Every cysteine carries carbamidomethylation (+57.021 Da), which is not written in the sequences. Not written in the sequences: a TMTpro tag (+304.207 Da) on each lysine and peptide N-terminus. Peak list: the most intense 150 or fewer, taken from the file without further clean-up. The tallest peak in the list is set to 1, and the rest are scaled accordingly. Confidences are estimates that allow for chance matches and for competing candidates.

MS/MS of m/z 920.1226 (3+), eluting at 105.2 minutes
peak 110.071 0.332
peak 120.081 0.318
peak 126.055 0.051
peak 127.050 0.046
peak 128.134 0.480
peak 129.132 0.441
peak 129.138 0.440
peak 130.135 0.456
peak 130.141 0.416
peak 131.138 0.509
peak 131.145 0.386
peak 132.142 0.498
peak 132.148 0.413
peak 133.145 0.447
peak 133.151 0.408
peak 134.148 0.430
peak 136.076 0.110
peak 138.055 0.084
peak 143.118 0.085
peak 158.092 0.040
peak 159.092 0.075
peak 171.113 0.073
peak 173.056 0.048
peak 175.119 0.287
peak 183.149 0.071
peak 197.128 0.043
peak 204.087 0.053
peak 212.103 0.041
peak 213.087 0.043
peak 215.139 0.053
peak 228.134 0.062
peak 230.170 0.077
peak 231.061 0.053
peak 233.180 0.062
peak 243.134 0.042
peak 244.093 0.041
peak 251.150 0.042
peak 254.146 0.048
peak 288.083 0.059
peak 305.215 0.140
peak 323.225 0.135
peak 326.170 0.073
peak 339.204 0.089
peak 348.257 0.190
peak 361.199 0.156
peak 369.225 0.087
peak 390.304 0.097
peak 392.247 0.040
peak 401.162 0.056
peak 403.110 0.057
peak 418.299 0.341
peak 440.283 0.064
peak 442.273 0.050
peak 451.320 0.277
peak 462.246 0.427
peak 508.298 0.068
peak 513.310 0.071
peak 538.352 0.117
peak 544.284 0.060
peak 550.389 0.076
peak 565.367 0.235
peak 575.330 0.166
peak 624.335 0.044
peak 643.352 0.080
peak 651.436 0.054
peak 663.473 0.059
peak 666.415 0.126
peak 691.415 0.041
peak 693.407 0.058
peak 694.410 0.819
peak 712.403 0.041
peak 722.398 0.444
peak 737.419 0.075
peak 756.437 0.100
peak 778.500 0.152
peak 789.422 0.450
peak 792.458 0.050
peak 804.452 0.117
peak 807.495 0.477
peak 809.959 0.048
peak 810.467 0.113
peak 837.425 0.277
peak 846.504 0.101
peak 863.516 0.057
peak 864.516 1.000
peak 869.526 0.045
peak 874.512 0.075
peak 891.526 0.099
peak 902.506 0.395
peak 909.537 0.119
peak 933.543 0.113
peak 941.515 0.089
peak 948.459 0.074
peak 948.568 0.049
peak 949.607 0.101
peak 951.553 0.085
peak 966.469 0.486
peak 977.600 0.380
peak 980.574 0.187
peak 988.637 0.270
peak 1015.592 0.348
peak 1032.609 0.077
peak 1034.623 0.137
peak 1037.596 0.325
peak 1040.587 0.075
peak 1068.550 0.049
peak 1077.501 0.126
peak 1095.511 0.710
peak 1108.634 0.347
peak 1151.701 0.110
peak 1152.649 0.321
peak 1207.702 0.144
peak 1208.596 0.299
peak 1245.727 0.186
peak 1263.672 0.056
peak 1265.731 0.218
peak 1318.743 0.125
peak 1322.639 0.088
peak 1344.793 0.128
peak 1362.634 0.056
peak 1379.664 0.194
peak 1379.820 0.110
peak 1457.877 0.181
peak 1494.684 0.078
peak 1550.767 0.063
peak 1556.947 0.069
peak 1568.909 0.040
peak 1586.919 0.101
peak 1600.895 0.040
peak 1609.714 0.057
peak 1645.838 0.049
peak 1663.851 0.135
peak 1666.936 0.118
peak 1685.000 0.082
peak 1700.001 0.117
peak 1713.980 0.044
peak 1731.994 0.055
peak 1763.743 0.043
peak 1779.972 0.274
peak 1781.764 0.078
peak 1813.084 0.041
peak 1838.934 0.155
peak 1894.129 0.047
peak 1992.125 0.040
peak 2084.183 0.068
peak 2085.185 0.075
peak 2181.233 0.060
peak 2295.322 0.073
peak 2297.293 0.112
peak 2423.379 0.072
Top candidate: IFELGLGDDDGNLEEDFITWR 0.99
PTMs: only the fixed ones
Molecular formula: C118[13C]7H185N27[15N]2O41
Calculated mass: 2757.3458 Da
Error: +0.1 ppm
Explained intensity: 59%
Backbone bonds with an ion: 20 of 20
Organism: Rattus norvegicus
Marked peaks: 120.081 F immonium, 128.134 reporter ion, 129.132 reporter ion, 129.138 reporter ion, 130.135 reporter ion, 130.141 reporter ion, 131.138 reporter ion, 131.145 reporter ion, 132.142 reporter ion, 132.148 reporter ion, 133.145 reporter ion, 133.151 reporter ion, 134.148 reporter ion, 143.118 LG-CO internal, 158.092 y1-NH3, 159.092 W immonium, 171.113 LG internal, 173.056 GD internal, 175.119 y1, 197.128 IT-H2O internal, 215.139 IT internal, 228.134 NL internal, 231.061 DD internal, 243.134 EL internal, 288.083 GDD internal, 305.215 whole tag, 361.199 y2, 390.304 a1, 403.110 GDDD internal, 418.299 b1, 462.246 y3, 565.367 b2, 575.330 y4, 666.415 a3, 694.410 b3, 722.398 y5, 807.495 b4, 837.425 y6, 846.504 b5-H2O, 864.516 b5, 948.459 y7-H2O, 949.607 a6, 966.469 y7, 977.600 b6, 1034.623 b7, 1077.501 y8-H2O, 1095.511 y8, 1208.596 y9, 1322.639 y10, 1362.634 y11-NH3, 1379.664 y11, 1494.684 y12, 1550.767 b12, 1609.714 y13, 1645.838 b13-H2O, 1663.851 b13, 1763.743 y15-H2O, 1781.764 y15

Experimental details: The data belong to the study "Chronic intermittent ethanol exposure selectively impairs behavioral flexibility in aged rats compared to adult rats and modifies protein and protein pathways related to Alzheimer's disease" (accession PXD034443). Sample organism: Rattus norvegicus. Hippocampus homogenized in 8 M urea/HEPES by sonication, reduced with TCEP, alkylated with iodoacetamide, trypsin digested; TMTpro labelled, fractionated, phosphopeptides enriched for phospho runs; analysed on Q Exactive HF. The sample: material: hippocampus; time: aged (70 weeks old at start); tmt mix: ethanol gavage and water gavage rats; fraction: 20. Protein cleavage by trypsin. Spectrometer: Q Exactive HF.